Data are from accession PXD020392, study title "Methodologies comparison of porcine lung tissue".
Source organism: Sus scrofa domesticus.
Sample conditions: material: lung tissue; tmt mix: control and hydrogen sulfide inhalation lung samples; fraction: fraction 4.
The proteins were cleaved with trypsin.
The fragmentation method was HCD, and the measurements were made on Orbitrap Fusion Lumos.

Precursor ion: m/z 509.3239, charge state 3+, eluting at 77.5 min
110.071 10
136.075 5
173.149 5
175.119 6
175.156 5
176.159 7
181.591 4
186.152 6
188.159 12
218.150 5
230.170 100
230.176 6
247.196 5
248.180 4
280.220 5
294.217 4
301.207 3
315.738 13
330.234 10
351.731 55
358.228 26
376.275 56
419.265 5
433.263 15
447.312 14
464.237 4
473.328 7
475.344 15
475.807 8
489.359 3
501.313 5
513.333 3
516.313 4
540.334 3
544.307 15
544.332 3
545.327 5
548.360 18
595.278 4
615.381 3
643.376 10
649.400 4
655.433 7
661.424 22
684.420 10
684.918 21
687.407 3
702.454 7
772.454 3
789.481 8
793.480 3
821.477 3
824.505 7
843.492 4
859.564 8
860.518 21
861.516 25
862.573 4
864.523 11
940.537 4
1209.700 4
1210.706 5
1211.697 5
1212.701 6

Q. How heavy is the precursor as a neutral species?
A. Computed: 1524.950 Da. Method: (m/z − 1.00728) × 3.

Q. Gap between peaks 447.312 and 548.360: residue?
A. Subtraction gives 101.048, which matches the residue mass of threonine (T) (101.048).

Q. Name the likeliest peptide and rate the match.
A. (tmt)-K(tmt)DYITAK(tmt)
P(correct): 95%

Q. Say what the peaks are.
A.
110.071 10 n/a
136.075 5 immonium Y
173.149 5 n/a
175.119 6 n/a
175.156 5 n/a
176.159 7 n/a
181.591 4 n/a
186.152 6 n/a
188.159 12 n/a
218.150 5 n/a
230.170 100 intact tag
230.176 6 n/a
247.196 5 n/a
248.180 4 n/a
280.220 5 n/a
294.217 4 b1 2+
301.207 3 n/a
315.738 13 n/a
330.234 10 n/a
351.731 55 b2 2+
358.228 26 n/a
376.275 56 y1
419.265 5 n/a
433.263 15 b3 2+
447.312 14 y2
464.237 4 n/a
473.328 7 n/a
475.344 15 n/a
475.807 8 n/a
489.359 3 n/a
501.313 5 n/a
513.333 3 n/a
516.313 4 n/a
540.334 3 n/a
544.307 15 n/a
544.332 3 n/a
545.327 5 n/a
548.360 18 y3
595.278 4 n/a
615.381 3 n/a
643.376 10 n/a
649.400 4 n/a
655.433 7 n/a
661.424 22 n/a
684.420 10 n/a
684.918 21 n/a
687.407 3 n/a
702.454 7 b2
772.454 3 n/a
789.481 8 n/a
793.480 3 n/a
821.477 3 n/a
824.505 7 y5
843.492 4 n/a
859.564 8 n/a
860.518 21 n/a
861.516 25 n/a
862.573 4 n/a
864.523 11 n/a
940.537 4 n/a
1209.700 4 n/a
1210.706 5 n/a
1211.697 5 n/a
1212.701 6 n/a

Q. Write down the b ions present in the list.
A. b1, b2 and b3.

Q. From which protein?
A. Arf-GAP with SH3 domain, ANK repeat and PH domain-containing protein 2 (A0A4X1UGG3), residues 523 to 529; the same sequence is also encoded elsewhere (other genes: 8).

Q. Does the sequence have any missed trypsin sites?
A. 1, located after K1.